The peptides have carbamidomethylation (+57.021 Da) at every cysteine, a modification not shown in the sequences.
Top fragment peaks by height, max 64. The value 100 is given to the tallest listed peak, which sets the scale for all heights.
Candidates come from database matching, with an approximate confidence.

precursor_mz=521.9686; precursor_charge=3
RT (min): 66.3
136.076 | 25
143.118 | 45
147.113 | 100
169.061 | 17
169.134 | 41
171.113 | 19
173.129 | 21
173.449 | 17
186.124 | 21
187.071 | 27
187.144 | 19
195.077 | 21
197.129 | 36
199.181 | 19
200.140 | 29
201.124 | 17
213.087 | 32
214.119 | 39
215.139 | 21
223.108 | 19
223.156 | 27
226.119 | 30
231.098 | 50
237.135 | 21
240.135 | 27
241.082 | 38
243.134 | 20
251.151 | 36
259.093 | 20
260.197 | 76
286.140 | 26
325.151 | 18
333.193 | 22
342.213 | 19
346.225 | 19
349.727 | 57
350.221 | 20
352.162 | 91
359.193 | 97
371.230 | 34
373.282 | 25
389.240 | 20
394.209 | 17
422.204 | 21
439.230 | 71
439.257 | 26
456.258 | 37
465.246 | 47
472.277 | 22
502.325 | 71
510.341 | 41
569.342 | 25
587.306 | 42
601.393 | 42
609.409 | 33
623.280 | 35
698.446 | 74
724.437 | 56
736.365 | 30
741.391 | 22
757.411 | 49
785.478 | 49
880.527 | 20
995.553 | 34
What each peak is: y1 at 147.113; y2 at 260.197; y3 at 373.282; y3++ at 187.144; y4 at 510.341; y5 at 609.409; y6 at 724.437; y8 at 880.527; y9 at 995.553; b3 at 342.213; b4 at 456.258; b5 at 569.342; b7 at 741.391; b2-NH3 at 226.119; b4-NH3 at 439.230; b11-H2O++ at 587.306; VHI internal at 350.221; DVH internal at 352.162; DVHI internal at 465.246
Sequence: KNVNIDGVDVHILK (confidence 0.99)
Modifications: none; Protein match: Glycosyltransferase WbuB (DNF10_05685, A0A323TVI8); Location: 60-73; Protein's organism: Fusobacterium nucleatum; Neutral mass: 1562.884 Da; Order taken from the database: K1-V3
Looks chimeric with: EGVGIDLPDK (2+), giving b2 at 187.071; b3 at 286.140; y3 at 359.193; y4 at 472.277; y7 at 757.411

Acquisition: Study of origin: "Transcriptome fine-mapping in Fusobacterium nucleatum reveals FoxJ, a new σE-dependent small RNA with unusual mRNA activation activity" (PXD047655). Material from Fusobacterium nucleatum subsp. nucleatum ATCC 23726 was analysed. The protein sample was treated with trypsin for digestion. The measurements used Orbitrap Fusion as the mass spectrometer and HCD for fragmentation.